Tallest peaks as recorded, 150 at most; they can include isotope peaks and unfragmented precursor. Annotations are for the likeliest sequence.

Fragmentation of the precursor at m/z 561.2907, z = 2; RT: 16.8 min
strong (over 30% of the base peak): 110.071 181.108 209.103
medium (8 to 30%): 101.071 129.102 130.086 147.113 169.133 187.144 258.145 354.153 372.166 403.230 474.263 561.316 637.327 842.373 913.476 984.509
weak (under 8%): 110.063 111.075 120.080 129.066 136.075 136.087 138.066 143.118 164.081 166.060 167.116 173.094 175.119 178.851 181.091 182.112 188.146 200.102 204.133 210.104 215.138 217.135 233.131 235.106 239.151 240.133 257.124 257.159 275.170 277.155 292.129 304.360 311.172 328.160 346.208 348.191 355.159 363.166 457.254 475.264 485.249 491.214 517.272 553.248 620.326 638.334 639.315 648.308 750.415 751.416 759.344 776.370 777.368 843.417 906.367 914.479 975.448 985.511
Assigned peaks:
y1	147.113
y2	275.170
y3	346.208
y4	403.230
y5	474.263
y6	637.327
y7	750.415
y8	913.476
y9	984.509
b2	209.103
b3	372.166
b4	485.249
b5	648.308
b7	776.370
y1-H2O	129.102
y1-NH3	130.086
y2-H2O	257.159
y2-NH3	258.145
b3-H2O	354.153
a2	181.108
a4	457.254
internal AG	129.066
internal AQ	200.102
internal AY	235.106
internal GAQ	257.124
internal YI	277.155
internal YAG	292.129
internal AGAQ	328.160
internal AYI	348.191
internal YAGA	363.166
immonium Q	101.071
immonium H	110.071
immonium Y	136.075
immonium H iso1	111.075
a2 iso1	182.112
b2 iso1	210.104
b3-H2O iso1	355.159
y5 iso1	475.264
y6 iso1	638.334
y7 iso1	751.416
b7 iso1	777.368
y8 iso1	914.479
y9 iso1	985.511
Hits:
#1 HAYIYAGAQK - high, 99%
PTMs: none; Chemical formula: C52H76N14O14; Monoisotopic mass: 1120.5665 Da; Precursor error: +0.3 ppm; Intensity explained: 78%; Bonds covered: 9 of 9; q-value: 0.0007; Neutral mass: 1120.567 Da; Order not fixed by the main ion series: none

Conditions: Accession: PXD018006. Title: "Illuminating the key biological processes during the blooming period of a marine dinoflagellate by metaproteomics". The sample derives from Prorocentrum donghaiense. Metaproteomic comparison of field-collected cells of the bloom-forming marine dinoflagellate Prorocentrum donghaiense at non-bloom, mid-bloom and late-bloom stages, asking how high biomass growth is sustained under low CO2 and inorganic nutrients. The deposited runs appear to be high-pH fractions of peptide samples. Sample conditions: material: cells (field phytoplankton); setting: coastal sea, dinoflagellate bloom area; extract: tryptic peptides, high-pH reversed-phase fraction. enzyme=trypsin. Instrument: Q Exactive HF; fragmentation: HCD.